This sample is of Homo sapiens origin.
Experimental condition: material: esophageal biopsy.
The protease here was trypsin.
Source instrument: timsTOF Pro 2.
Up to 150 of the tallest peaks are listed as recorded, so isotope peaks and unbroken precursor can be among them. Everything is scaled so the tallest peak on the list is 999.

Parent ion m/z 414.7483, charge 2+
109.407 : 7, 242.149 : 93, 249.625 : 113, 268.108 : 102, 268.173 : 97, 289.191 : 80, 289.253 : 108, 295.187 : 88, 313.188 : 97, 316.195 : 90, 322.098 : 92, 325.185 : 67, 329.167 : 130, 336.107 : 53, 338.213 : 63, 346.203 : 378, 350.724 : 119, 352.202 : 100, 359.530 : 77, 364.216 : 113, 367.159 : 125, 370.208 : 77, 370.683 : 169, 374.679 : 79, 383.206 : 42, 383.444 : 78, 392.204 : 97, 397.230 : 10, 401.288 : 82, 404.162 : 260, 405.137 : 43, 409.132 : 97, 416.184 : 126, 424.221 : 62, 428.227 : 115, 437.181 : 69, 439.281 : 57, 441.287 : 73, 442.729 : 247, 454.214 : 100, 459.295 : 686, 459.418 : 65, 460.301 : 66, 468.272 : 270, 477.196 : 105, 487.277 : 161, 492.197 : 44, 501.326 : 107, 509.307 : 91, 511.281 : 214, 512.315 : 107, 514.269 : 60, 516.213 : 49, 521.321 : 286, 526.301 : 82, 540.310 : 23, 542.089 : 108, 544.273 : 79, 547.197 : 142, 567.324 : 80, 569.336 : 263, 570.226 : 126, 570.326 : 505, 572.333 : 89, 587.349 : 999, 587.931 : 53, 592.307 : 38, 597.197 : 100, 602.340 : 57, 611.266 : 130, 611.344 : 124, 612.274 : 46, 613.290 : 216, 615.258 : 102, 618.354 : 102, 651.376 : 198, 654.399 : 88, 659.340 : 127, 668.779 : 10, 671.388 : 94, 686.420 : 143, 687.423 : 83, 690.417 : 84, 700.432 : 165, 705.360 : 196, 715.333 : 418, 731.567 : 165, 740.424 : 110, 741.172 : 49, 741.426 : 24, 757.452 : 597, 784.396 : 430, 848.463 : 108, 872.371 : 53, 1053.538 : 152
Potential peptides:
1. AGLQLGAAK | high, 99%
Chemical formula: C36H65N11O11; Monoisotopic mass: 827.4865 Da; Mass error: -5.4 ppm; Bonds covered: 7 of 8; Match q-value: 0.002; Protein match: Tripartite motif-containing protein 29 (TRIM29, Q14134); Position in protein: 107-115; Species: Homo sapiens; Specificity: one end was not made by the enzyme; Residues the ladder does not order: A8-K9
Annotated peaks: y6 at 587.349, y5 at 459.295, y8 at 757.452, y6-NH3 at 570.326, y4 at 346.203, y7 at 700.432, b7 at 611.344, y7^2 at 350.724, y8-NH3 at 740.424, a6 at 512.315, b4-H2O at 352.202, internal LGAA at 313.188, b3 at 242.149, y3 at 289.191, b4 at 370.208, y5 iso1 at 460.301, y8-NH3 iso1 at 741.426, b6 at 540.310